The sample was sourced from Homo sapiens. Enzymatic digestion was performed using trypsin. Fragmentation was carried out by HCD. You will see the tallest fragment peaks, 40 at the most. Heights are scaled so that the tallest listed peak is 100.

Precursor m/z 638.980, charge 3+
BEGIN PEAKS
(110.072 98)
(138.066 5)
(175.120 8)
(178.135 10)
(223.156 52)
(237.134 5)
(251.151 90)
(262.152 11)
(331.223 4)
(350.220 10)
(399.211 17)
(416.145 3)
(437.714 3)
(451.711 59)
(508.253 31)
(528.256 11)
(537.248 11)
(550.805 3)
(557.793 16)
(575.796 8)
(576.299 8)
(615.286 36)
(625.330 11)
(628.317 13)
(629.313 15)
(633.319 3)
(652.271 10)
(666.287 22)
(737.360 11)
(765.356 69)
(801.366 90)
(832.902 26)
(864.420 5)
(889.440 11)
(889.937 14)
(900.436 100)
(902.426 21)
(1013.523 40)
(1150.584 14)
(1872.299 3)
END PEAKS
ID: HLGNDEVHIVWSEHSR (very strong, 99%)
PTMs: none
Formula: C83H123N27O26
Share of listed intensity explained: 92%
Ions assigned:
BEGIN PEAKS
(110.072 98) = Imm-H
(138.066 5) = unassigned
(175.120 8) = y1
(178.135 10) = unassigned
(223.156 52) = a2
(237.134 5) = internal VH
(251.151 90) = b2
(262.152 11) = y2
(331.223 4) = unassigned
(350.220 10) = internal VHI
(399.211 17) = y3
(416.145 3) = internal GNDE
(437.714 3) = unassigned
(451.711 59) = b8^2+
(508.253 31) = b9^2+
(528.256 11) = y4
(537.248 11) = b5
(550.805 3) = unassigned
(557.793 16) = b10^2+
(575.796 8) = y9^2+
(576.299 8) = y9^2+ isotope
(615.286 36) = y5
(625.330 11) = y10^2+
(628.317 13) = unassigned
(629.313 15) = unassigned
(633.319 3) = unassigned
(652.271 10) = unassigned
(666.287 22) = b6
(737.360 11) = a7
(765.356 69) = b7
(801.366 90) = y6
(832.902 26) = y14^2+
(864.420 5) = unassigned
(889.440 11) = y15^2+
(889.937 14) = y15^2+ isotope
(900.436 100) = y7
(902.426 21) = b8
(1013.523 40) = y8
(1150.584 14) = y9
(1872.299 3) = unassigned
END PEAKS